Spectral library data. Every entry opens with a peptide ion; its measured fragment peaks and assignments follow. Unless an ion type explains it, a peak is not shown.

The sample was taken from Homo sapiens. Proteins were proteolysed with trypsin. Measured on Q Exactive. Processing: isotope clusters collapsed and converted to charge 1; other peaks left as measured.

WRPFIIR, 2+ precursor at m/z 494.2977
112.087 3 imm. R-NH3
120.081 6 imm. F
158.092 4 y1-NH3
159.091 12 imm. W
175.118 20 y1
217.134 3 int(PF-CO)
245.128 5 int(PF)
271.175 4 y2-NH3
288.202 3 y2
326.160 22 b2-NH3
343.187 12 b2
358.211 4 int(PFI)
548.356 2 y4
587.307 5 b4
628.382 2 y5-NH3
645.406 48 y5
672.397 9 a5
700.390 12 b5
784.481 4 y6-NH3
785.481 8 a6
813.474 5 b6
987.586 100 prec
Assignment confidence: 99%

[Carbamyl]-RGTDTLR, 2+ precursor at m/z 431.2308
112.087 12 imm. R-NH3
158.092 15 y1-NH3
175.118 57 y1
200.114 8 b1
271.176 4 y2-NH3
288.202 5 y2
389.250 49 y3
456.183 26 b4-NH3
473.209 29 b4
504.276 9 y4
557.230 14 b5-NH3
574.258 19 b5
605.324 4 y5
644.336 5 y6-H2O
659.346 6 a6
662.347 32 y6
670.315 6 b6-NH3
687.346 4 b6
861.452 100 prec
Assignment confidence: 90%

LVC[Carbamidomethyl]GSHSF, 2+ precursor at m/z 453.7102
110.071 35 imm. H
120.081 19 imm. F
133.043 13 imm. C(cam)
166.086 5 y1
185.164 100 a2
197.104 5 int(SH-CO)
213.159 15 b2
225.098 17 int(SH)
253.116 5 y2
264.108 3 int(GSH-H2O)
282.118 5 int(GSH)
305.091 3 int(C[Carbamidomethyl]GS)
369.149 3 int(GSHS)
372.167 8 y3-H2O
390.176 19 y3
442.149 18 int(C[Carbamidomethyl]GSH)
477.209 4 y4
516.220 4 y5-H2O
534.229 9 y5
676.251 12 y6-H2O
694.258 47 y6
793.327 9 y7
Assignment confidence: 99%